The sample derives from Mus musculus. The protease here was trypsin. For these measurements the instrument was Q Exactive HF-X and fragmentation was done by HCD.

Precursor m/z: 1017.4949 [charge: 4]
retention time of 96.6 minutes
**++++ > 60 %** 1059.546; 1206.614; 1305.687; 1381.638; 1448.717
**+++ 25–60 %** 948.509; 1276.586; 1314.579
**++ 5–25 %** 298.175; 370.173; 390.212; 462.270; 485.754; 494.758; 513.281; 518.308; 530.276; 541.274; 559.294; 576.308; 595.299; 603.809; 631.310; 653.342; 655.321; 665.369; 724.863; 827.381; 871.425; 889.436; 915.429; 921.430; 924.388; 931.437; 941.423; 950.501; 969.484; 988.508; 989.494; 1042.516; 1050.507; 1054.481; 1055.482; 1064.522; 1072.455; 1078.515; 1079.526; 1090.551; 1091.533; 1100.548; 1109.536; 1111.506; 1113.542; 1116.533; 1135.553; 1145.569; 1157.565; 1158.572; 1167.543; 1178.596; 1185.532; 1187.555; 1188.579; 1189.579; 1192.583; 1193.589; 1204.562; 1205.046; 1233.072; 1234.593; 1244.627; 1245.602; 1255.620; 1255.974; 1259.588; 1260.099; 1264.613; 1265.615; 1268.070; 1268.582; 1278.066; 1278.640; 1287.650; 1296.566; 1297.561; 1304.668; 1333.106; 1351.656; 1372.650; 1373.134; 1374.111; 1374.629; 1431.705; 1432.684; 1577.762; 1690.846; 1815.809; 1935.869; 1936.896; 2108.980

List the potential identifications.
KIGYNPDTVAFVPISGWNGDNMLEPSANMPWFKGWK - near certain, 99%

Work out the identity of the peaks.
PIS internal (298.175), PSAN internal (370.173), y3 (390.212), b4 (462.270), b9-H2O++ (485.754), b9++ (494.758), y4 (518.308), b10++ (530.276), PISGW internal (541.274), b5-NH3 (559.294), b5 (576.308), b11-NH3++ (595.299), b11++ (603.809), PDTVAF internal (631.310), b12++ (653.342), PISGWN internal (655.321), y5 (665.369), y12++ (724.863), b8-H2O (871.425), b8 (889.436), y24+++ (921.430), y7 (948.509), b9 (988.508), b10-NH3 (1042.516), y18++ (1054.481), b10 (1059.546), y19++ (1111.506), b11-NH3 (1189.579), y9 (1193.589), y20++ (1204.562), b11 (1206.614), y21++ (1233.072), b23++ (1245.602), y10 (1264.613), y10 13C (1265.615), y22-NH3++ (1268.070), y22-NH3++ 13C (1268.582), y22++ (1276.586), b12-H2O (1287.650), b12 (1305.687), y23++ (1333.106), y11 (1351.656), y24-H2O++ (1372.650), y24-NH3++ (1373.134), y24++ (1381.638), y12-NH3 (1431.705), y12 (1448.717), y13 (1577.762), y14 (1690.846)

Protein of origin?
Elongation factor 1-alpha 1 (Eef1a1, P10126), residues 180 to 215.

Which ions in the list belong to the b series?
b4, b5, b8, b9, b10, b11, b12 and b23.